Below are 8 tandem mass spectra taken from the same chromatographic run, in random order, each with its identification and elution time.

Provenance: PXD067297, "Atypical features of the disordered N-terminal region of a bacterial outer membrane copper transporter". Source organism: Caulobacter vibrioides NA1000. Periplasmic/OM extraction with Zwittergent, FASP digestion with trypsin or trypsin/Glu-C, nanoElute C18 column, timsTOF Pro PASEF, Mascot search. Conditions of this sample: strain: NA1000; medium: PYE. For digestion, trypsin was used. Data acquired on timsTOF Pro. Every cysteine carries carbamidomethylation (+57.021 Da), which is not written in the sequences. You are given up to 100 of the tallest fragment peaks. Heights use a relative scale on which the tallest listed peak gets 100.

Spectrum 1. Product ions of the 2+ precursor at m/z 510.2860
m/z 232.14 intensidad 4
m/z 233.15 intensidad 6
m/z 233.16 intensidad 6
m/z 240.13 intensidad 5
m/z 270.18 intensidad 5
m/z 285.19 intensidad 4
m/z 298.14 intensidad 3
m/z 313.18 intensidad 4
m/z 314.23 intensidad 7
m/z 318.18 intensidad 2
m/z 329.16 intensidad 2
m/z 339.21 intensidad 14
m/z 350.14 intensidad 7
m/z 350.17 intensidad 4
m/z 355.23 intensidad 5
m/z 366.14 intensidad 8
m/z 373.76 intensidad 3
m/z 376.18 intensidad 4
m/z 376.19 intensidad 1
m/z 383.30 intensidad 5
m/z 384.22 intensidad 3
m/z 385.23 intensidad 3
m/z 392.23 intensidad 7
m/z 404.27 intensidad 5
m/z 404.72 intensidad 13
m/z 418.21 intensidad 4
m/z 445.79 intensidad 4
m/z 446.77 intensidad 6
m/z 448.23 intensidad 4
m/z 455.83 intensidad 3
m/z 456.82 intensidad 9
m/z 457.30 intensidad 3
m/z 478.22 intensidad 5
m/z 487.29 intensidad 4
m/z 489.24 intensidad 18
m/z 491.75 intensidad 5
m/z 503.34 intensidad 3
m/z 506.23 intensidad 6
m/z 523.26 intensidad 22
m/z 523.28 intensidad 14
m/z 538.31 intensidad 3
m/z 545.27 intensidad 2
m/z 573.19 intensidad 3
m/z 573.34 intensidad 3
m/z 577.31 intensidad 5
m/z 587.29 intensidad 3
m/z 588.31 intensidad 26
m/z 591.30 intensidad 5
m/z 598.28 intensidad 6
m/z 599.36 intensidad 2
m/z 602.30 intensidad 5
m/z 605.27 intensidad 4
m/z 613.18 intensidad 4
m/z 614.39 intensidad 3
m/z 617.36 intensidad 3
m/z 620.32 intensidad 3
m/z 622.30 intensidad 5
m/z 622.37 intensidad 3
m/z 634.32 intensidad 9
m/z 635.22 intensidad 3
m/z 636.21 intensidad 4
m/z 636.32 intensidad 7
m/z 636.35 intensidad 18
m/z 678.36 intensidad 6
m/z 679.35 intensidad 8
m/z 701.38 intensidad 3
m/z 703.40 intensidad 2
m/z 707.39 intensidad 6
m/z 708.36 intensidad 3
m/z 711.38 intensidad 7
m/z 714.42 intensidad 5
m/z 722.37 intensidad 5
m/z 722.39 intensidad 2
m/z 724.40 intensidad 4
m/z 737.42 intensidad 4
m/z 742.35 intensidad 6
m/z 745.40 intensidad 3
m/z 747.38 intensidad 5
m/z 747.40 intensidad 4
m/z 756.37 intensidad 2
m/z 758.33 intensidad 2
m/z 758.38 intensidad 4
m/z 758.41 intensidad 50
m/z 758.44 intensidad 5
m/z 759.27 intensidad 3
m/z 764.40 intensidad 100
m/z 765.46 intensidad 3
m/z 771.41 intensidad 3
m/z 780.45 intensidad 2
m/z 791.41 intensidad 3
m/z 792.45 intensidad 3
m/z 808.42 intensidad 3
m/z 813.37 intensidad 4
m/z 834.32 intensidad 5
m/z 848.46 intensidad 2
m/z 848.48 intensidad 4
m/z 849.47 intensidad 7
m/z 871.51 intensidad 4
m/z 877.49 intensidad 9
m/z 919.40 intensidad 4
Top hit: AALGALFGGSR (prob. 0.99)
Annotation: y4 = 376.19, y5 +F = 523.26, y6 +L = 636.35, y7 +A = 707.39, y8 +G = 764.40, y9 +L = 877.49, b4 = 313.18, b5 +A = 384.22, b8 +LFG = 701.38, b9 +G = 758.41, y5-NH3 = 506.23, y8-NH3 = 747.38, int LFG = 318.18, int LGAL = 355.23
RT (min): 38.1

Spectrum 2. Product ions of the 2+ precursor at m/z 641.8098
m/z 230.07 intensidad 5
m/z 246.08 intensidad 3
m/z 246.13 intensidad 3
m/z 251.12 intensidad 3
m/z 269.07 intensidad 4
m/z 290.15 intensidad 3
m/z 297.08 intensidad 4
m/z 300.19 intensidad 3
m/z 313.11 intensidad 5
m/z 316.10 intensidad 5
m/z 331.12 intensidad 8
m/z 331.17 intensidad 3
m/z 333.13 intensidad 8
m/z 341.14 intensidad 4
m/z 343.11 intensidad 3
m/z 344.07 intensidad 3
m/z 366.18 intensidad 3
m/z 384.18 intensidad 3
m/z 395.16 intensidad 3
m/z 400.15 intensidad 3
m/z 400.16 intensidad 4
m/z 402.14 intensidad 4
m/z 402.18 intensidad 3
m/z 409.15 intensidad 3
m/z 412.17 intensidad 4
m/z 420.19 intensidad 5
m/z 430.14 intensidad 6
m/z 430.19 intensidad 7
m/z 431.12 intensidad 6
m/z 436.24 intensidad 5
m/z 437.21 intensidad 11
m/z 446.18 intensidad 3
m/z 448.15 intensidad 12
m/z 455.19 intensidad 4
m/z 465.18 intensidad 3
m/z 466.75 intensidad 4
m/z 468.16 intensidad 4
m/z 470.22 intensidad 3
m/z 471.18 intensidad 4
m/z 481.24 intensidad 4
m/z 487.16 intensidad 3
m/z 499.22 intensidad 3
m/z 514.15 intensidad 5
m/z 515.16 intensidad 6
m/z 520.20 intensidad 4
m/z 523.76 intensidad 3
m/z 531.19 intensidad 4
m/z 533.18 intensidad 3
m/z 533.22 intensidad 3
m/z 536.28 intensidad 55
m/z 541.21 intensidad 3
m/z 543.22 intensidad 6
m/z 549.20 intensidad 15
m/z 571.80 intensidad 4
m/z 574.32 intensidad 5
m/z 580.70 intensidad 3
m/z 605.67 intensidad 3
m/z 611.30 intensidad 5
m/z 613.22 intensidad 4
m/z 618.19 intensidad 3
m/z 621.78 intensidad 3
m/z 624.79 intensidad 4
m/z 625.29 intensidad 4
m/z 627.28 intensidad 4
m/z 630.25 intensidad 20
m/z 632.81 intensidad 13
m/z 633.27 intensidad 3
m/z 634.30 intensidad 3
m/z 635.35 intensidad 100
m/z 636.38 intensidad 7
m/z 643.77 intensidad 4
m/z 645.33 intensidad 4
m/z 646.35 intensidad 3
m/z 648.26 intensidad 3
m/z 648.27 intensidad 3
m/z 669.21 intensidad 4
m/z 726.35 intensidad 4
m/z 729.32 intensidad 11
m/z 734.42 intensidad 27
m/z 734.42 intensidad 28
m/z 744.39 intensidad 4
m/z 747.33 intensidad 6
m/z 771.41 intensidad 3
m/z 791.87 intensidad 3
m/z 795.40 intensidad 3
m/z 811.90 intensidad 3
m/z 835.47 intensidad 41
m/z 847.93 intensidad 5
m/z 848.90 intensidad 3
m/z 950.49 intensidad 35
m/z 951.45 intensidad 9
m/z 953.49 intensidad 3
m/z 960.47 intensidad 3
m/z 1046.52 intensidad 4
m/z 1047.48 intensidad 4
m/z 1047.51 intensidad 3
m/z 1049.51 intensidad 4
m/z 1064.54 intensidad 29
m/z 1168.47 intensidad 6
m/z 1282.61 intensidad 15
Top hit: SMNDTVVVFDR (prob. 0.99)
Annotation: y2 +DR = 290.15, y3 +F = 437.21, y4 +V = 536.28, y5 +V = 635.35, y6 +V = 734.42, y7 +T = 835.47, y8 +D = 950.49, y9 +N = 1064.54, b3 +SMN = 333.13, b4 +D = 448.15, b5 +T = 549.20, b7 +VV = 747.33, y3-NH3 = 420.19, y8-H2O²⁺ = 466.75, y9-H2O = 1046.52, y9-NH3 = 1047.51, b3-NH3 = 316.10, b4-H2O = 430.14, b5-H2O = 531.19, b6-H2O = 630.25, b7-H2O = 729.32, p-H2O²⁺ = 632.81, p = 1282.61, int TVV = 300.19, int NDT-H2O = 313.11, int NDT = 331.12, int NDTV = 430.19
RT (min): 34.3

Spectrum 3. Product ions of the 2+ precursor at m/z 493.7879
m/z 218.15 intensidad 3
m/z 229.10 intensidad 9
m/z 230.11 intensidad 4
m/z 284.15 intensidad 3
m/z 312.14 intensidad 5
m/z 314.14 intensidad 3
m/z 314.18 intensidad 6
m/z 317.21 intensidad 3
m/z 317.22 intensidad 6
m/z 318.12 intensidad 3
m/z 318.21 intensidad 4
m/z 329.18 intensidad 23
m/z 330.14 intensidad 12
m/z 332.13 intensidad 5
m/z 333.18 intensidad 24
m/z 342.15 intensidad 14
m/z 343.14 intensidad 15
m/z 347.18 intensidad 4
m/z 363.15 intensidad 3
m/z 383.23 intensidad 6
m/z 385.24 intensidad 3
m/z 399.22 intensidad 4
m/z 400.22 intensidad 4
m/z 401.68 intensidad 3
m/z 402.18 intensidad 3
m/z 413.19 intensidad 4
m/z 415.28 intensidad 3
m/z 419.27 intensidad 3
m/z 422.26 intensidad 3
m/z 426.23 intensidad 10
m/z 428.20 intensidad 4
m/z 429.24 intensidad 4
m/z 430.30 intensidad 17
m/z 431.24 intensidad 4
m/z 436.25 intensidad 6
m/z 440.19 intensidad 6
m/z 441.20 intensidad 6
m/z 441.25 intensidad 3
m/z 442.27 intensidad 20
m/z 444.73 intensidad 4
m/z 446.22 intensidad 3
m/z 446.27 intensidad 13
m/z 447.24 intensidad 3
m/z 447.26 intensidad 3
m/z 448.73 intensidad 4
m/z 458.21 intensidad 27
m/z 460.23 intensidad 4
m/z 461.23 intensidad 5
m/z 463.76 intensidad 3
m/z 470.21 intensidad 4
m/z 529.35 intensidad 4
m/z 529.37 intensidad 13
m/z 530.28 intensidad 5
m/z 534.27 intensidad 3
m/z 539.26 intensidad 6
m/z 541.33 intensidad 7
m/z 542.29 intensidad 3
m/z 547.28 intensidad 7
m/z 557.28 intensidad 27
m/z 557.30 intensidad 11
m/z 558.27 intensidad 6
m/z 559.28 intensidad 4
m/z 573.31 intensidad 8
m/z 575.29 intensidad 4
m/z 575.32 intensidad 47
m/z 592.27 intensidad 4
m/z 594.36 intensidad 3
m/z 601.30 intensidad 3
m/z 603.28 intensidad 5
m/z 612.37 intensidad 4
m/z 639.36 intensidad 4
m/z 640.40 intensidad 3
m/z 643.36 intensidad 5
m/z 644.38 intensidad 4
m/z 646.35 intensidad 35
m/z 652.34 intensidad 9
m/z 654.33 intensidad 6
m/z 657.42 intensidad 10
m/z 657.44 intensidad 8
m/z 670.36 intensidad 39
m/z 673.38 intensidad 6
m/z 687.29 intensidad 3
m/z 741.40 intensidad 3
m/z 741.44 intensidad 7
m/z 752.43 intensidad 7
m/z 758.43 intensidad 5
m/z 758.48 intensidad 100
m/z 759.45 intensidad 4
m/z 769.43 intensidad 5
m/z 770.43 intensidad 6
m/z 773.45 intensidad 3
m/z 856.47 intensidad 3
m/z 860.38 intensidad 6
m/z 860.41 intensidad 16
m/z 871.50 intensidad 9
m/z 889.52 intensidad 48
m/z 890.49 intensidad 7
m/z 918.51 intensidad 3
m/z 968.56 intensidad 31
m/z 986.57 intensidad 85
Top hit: PMTQVLVAK (prob. 0.99)
Annotation: y2 +AK = 218.15, y3 +V = 317.22, y4 +L = 430.30, y5 +V = 529.37, y6 +Q = 657.44, y7 +T = 758.48, y8 +M = 889.52, b2 +PM = 229.10, b3 +T = 330.14, b4 +Q = 458.21, b5 +V = 557.28, b6 +L = 670.36, b7 +V = 769.43, y6-NH3 = 640.40, y7-NH3 = 741.44, y8-H2O = 871.50, y8-H2O²⁺ = 436.25, b3-H2O = 312.14, b4-H2O = 440.19, b5-H2O = 539.26, b6-H2O = 652.34, p = 986.57, int TQV = 329.18, int TQVL = 442.27, int MTQV = 460.23
RT (min): 26.5

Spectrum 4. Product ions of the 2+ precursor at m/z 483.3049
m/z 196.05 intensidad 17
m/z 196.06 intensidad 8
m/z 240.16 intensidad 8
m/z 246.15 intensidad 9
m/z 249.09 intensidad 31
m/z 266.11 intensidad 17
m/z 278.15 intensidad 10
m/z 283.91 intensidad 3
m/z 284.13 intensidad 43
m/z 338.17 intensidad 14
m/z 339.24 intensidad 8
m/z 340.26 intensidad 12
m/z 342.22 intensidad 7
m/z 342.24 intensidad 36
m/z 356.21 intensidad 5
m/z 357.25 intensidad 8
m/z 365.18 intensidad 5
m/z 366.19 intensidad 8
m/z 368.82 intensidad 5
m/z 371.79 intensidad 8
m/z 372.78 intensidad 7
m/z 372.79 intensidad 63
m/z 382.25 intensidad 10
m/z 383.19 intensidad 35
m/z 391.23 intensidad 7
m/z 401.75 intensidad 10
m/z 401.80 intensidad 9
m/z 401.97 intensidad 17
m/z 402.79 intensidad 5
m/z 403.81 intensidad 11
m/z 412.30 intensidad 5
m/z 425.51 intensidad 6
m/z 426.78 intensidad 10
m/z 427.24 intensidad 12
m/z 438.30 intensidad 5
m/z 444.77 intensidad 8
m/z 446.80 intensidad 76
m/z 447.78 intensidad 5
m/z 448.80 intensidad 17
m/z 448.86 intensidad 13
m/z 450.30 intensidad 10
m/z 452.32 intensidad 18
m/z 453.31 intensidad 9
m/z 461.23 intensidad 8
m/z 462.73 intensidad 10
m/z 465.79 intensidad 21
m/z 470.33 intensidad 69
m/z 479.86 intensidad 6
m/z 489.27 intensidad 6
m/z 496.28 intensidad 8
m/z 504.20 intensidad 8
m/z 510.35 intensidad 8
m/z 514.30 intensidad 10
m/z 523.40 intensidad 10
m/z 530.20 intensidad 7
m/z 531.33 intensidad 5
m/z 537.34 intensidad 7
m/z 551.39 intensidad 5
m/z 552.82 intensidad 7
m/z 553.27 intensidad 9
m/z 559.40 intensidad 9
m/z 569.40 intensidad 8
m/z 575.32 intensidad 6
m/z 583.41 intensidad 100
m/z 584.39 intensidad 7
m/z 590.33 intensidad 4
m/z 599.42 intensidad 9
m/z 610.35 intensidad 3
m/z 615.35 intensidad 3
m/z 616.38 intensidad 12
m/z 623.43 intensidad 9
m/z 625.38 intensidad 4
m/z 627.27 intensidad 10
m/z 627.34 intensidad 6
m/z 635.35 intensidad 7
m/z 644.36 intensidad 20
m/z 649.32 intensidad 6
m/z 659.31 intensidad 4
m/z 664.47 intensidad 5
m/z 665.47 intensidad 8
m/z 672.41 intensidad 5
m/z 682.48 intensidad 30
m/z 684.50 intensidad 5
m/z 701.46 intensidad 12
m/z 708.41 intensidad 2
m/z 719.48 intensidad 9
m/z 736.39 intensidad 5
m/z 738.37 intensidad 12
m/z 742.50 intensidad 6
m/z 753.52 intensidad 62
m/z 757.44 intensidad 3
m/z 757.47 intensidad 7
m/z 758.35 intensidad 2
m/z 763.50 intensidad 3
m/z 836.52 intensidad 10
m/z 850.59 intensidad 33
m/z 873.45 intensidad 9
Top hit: DPAVLKPLL (prob. 0.99)
Annotation: y3 +PLL = 342.24, y4 +K = 470.33, y5 +L = 583.41, y6 +V = 682.48, y7 +A = 753.52, y8 +P = 850.59, b3 +DPA = 284.13, b4 +V = 383.19, b5 +L = 496.28, y4-H2O = 452.32, y4-NH3 = 453.31, y6-NH3 = 665.47, b3-H2O = 266.11, b4-H2O = 365.18, int LKP = 339.24
RT (min): 44.0

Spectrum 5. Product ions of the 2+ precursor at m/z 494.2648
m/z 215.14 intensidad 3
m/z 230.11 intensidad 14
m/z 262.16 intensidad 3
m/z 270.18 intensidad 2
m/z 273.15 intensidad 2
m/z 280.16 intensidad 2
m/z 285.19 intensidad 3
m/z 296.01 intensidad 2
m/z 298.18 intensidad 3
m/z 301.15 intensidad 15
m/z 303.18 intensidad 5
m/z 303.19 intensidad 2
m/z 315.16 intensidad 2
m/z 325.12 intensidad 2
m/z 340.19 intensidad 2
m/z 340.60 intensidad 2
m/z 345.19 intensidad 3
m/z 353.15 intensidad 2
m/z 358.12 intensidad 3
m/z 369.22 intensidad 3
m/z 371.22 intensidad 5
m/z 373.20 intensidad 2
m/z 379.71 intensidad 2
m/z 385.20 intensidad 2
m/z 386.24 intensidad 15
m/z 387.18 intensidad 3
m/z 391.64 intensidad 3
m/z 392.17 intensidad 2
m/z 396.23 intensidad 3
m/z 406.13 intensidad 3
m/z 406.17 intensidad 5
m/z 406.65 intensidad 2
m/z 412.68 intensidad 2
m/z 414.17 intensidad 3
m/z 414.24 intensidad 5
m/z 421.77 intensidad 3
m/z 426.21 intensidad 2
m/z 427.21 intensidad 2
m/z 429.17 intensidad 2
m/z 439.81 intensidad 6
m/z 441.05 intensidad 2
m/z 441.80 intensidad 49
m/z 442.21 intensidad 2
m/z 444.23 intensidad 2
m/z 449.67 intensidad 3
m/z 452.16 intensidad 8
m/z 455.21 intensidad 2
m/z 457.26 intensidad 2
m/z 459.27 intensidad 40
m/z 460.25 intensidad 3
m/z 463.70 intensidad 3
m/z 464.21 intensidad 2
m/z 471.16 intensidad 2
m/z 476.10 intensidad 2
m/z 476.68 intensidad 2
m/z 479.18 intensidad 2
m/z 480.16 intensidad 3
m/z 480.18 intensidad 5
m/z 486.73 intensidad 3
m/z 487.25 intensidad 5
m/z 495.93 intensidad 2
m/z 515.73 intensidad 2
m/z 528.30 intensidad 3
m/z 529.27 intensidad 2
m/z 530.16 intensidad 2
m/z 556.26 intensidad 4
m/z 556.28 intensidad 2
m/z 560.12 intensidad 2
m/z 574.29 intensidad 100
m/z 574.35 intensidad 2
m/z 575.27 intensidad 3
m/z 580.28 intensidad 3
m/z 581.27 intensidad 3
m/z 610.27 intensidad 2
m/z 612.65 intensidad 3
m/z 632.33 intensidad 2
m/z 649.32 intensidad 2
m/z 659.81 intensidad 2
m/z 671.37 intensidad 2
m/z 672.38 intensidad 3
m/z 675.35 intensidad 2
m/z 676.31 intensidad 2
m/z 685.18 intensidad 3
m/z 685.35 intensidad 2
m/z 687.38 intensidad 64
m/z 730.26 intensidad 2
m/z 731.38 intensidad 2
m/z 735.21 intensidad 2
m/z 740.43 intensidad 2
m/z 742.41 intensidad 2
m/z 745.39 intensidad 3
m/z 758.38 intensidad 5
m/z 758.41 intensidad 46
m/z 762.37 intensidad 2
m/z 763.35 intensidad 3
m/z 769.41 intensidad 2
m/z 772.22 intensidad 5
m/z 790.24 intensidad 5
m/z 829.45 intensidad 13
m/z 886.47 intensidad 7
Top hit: TGAALN[Deamidated]GVAGR (prob. 0.99)
Annotation: y3 +AGR = 303.18, y5 +GV = 459.27, y6 +N[Deamidated] = 574.29, y7 +L = 687.38, y8 +A = 758.41, y8²⁺ = 379.71, y9 +A = 829.45, y10 +G = 886.47, b3 +TGA = 230.11, b4 +A = 301.15, b5 +L = 414.24, b8 +N[Deamidated]GV = 685.35, b5-H2O = 396.23, a5 = 386.24
RT (min): 16.4

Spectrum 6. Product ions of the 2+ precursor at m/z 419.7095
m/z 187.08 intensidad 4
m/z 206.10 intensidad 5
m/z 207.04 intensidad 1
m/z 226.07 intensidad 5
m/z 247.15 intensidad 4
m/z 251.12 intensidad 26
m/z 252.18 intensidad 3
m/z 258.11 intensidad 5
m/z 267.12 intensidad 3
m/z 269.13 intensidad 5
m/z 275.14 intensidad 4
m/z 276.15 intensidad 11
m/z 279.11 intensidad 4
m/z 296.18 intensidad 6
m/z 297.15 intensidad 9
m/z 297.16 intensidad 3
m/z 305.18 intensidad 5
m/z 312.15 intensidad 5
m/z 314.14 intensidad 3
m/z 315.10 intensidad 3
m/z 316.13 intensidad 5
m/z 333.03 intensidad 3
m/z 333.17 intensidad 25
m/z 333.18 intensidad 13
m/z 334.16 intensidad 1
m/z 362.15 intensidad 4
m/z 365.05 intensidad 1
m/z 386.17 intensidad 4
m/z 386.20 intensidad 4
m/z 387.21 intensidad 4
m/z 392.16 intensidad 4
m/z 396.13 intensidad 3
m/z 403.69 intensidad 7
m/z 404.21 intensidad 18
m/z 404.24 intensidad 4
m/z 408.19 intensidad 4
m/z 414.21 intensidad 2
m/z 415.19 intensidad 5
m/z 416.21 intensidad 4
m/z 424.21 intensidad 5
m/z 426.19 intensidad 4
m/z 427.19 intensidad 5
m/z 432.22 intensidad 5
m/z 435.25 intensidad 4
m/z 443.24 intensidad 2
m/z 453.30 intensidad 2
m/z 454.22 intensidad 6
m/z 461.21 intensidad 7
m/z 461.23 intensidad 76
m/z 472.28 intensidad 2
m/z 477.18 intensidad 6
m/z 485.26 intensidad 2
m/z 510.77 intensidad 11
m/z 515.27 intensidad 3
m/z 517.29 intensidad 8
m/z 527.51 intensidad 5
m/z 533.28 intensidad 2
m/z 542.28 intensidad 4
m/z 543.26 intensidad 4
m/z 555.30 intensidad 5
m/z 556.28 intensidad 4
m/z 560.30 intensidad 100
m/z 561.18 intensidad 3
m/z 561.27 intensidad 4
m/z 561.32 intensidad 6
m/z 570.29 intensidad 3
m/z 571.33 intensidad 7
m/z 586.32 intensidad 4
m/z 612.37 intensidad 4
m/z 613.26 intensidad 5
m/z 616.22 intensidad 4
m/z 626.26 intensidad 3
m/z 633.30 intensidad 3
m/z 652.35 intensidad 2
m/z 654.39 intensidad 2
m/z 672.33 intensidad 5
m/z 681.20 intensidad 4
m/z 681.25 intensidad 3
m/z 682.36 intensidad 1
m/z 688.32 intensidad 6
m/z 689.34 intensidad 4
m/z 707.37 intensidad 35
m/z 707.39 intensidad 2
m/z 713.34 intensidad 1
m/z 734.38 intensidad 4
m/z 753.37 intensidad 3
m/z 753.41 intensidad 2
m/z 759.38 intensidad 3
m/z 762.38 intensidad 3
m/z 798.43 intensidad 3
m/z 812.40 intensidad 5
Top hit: MFVGAGEK (prob. 0.99)
Annotation: y2 +EK = 276.15, y3 +G = 333.18, y4 +A = 404.21, y5 +G = 461.23, y6 +V = 560.30, y7 +F = 707.37, b2 +MF = 279.11, y4-H2O = 386.20, a2 = 251.12, int FV = 247.15
RT (min): 28.3

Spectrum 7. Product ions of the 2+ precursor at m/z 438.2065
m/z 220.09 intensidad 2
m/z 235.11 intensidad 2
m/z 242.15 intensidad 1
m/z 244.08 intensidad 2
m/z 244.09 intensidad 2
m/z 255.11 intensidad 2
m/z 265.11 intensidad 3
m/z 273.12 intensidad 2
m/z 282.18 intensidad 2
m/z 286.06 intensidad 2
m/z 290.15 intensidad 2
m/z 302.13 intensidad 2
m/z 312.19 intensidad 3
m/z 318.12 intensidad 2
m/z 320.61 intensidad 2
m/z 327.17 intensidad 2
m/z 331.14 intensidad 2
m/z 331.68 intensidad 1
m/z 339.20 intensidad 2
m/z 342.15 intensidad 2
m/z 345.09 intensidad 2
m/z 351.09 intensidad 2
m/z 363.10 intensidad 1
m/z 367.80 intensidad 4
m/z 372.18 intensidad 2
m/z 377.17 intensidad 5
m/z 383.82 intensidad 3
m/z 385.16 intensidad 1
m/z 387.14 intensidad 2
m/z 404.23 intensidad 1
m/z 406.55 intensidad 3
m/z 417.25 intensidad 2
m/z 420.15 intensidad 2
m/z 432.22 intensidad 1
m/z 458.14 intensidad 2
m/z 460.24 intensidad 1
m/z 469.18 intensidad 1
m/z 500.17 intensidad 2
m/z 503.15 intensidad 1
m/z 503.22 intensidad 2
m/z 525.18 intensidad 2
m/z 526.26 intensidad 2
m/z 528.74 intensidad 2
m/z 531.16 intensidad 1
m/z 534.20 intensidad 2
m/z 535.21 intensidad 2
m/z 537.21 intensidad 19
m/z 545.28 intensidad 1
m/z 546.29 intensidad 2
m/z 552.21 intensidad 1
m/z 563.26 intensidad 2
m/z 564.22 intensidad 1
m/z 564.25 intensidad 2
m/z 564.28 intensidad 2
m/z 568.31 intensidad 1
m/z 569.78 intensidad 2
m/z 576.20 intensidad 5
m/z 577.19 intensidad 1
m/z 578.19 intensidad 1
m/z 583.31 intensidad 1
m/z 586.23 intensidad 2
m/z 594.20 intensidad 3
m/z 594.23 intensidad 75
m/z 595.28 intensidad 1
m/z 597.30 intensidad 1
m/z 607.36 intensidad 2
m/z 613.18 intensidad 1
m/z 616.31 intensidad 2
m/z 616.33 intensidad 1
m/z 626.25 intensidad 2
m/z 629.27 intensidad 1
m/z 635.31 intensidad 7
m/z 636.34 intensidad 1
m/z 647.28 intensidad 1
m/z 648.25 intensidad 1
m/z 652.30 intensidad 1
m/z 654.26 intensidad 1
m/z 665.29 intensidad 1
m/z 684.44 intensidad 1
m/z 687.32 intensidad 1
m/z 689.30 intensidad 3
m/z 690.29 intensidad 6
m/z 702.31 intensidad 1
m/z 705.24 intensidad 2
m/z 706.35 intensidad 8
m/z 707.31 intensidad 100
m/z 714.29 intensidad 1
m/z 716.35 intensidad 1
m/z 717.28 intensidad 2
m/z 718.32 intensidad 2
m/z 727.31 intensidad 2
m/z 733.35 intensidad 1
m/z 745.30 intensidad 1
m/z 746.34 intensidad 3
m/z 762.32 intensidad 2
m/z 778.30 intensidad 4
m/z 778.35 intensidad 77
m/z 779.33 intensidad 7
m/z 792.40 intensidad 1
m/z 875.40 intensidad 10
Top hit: PALGCSDR (prob. 0.99)
Annotation: y2 +DR = 290.15, y3 +S = 377.17, y4 +C = 537.21, y5 +G = 594.23, y6 +L = 707.31, y7 +A = 778.35, b3 +PAL = 282.18, b4 +G = 339.20, y2-NH3 = 273.12, y6-H2O = 689.30, y6-NH3 = 690.29, p = 875.40, int ALG = 242.15
RT (min): 11.2

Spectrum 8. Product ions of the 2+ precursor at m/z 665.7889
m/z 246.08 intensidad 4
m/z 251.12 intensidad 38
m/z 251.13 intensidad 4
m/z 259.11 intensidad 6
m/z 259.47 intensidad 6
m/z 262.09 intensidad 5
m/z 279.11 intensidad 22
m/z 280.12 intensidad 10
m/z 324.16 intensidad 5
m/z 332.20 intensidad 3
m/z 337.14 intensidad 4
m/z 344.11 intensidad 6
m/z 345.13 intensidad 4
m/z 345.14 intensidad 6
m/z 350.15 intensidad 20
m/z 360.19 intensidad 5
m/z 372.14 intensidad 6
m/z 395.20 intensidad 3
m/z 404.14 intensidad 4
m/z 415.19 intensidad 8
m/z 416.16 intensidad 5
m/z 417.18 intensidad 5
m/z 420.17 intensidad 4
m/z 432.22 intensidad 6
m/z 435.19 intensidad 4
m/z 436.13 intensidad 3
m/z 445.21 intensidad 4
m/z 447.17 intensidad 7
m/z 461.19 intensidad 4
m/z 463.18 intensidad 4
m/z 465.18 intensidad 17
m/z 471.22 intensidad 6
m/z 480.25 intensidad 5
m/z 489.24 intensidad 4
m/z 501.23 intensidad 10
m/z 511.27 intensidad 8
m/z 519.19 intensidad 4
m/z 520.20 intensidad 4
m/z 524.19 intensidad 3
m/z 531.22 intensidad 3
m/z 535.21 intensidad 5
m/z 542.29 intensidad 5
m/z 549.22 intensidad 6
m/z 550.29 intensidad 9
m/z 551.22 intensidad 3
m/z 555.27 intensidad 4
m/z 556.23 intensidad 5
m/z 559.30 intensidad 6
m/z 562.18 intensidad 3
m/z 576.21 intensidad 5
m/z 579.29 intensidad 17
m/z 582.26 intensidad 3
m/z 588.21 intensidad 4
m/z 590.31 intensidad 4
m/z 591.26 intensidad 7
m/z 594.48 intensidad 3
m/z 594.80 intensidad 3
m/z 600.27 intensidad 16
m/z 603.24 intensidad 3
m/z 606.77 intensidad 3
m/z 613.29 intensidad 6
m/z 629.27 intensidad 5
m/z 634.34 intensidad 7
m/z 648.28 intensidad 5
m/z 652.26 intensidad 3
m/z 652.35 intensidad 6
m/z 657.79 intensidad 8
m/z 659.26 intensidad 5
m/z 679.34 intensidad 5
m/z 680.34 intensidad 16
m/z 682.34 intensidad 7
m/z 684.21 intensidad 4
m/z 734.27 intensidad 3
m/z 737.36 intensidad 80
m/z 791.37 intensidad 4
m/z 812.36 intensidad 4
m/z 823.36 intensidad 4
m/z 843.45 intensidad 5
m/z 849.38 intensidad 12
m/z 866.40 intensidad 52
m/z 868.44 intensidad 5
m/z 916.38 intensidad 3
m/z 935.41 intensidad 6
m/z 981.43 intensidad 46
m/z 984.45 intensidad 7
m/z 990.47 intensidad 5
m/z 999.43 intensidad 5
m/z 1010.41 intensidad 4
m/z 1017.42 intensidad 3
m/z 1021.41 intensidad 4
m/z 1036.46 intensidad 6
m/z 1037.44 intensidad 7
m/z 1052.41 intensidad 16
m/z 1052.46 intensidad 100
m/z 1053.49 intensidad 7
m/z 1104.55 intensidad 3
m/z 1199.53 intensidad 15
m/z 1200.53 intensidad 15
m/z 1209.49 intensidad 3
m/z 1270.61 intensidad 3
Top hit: MFADEGTFQER (prob. 0.99)
Annotation: y3 +QER = 432.22, y4 +F = 579.29, y5 +T = 680.34, y6 +G = 737.36, y7 +E = 866.40, y8 +D = 981.43, y9 +A = 1052.46, y10 +F = 1199.53, y10²⁺ = 600.27, b2 +MF = 279.11, b3 +A = 350.15, b4 +D = 465.18, y3-NH3 = 415.19, y7-NH3 = 849.38, y10-H2O²⁺ = 591.26, b4-H2O = 447.17, b5-H2O = 576.21, b7-H2O = 734.27, b9-NH3 = 1010.41, a2 = 251.12, int EGTF = 435.19, int FADE = 463.18, y10 M+1 = 1200.53
RT (min): 28.0